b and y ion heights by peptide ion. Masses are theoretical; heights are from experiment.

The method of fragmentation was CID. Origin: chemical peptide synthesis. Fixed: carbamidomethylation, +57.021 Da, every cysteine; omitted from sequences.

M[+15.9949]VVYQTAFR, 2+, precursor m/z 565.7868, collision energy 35
175.119 2 y1
247.111 25 b2
322.187 11 y2
346.180 56 b3
393.224 10 y3
442.735 2 y7 2+
494.272 20 y4
509.243 8 b4
622.331 22 y5
637.301 6 b5
738.349 3 b6
785.394 100 y6
809.386 4 b7
884.462 82 y7
956.455 3 b8
983.531 2 y8

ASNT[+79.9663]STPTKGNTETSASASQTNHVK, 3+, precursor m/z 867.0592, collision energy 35
273.119 1 b3
383.240 8 y3
407.214 2 y7 2+
442.733 10 y8 2+
454.133 3 b4
484.708 4 b9 2+
486.249 13 y9 2+
497.283 7 y4
513.219 11 b10 2+
521.767 6 y10 2+
541.165 4 b5
565.283 4 y11 2+
598.331 25 y5
615.807 16 y12 2+
642.213 3 b6
680.329 10 y13 2+
685.285 5 b13 2+
726.389 21 y6
730.852 12 y14 2+
735.809 9 b14 2+
739.266 6 b7
779.325 15 b15 2+
787.874 11 y15 2+
813.421 85 y7
814.844 36 b16 2+
816.385 33 y16 2+
840.313 20 b8
858.360 39 b17 2+
880.432 9 y17 2+
884.458 49 y8
930.956 2 y18 2+
937.394 1 b19 2+
968.408 8 b9
971.490 94 y9
979.482 100 y19 2+
1030.006 27 y20 2+
1042.528 33 y10
1051.947 4 b21 2+
1108.969 1 b22 2+
1129.560 16 y11
1139.473 5 b11
1164.029 4 y22 2+
1177.498 29 b23 2+
1227.032 20 b24 2+
1230.607 21 y12
1240.521 4 b12
1369.563 5 b13
1470.611 5 b14
1557.643 3 b15
1628.680 3 b16
1786.749 1 b18

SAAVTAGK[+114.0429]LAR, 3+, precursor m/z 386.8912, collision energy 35
159.076 11 b2
175.119 2 y1
230.114 3 b3
246.156 3 y2
301.193 2 y4 2+
329.182 2 b4
329.703 5 y5 2+
359.240 5 y3
365.222 4 y6 2+
415.746 17 y7 2+
465.280 11 y8 2+
501.267 100 b6
536.317 5 y10 2+
658.399 2 y5
729.437 1 y6
830.484 2 y7

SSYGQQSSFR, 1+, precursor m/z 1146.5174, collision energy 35
322.187 4 y2
395.156 4 b4
409.219 21 y3
496.251 22 y4
523.215 22 b5
624.310 28 y5
651.273 29 b6
738.305 19 b7
752.369 18 y6
809.390 52 y7
825.337 16 b8
972.406 100 b9
1059.485 10 y9

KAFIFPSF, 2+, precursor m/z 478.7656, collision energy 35
166.086 22 y1
200.139 1 b2
253.118 6 y2
304.184 2 b5 2+
347.208 9 b3
350.171 52 y3
352.710 3 b6 2+
396.226 29 b7 2+
460.292 100 b4
497.239 66 y4
607.360 47 b5
610.324 4 y5
704.413 6 b6
757.392 2 y6
791.445 37 b7
828.429 64 y7

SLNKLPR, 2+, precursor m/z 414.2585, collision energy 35
175.119 15 y1
201.123 21 b2
257.179 5 y4 2+
272.172 62 y2
278.676 1 b5 2+
314.200 100 y5 2+
315.166 37 b3
327.203 1 b6 2+
370.742 26 y6 2+
385.256 79 y3
443.261 10 b4
513.351 49 y4
556.345 34 b5
627.394 92 y5
653.398 7 b6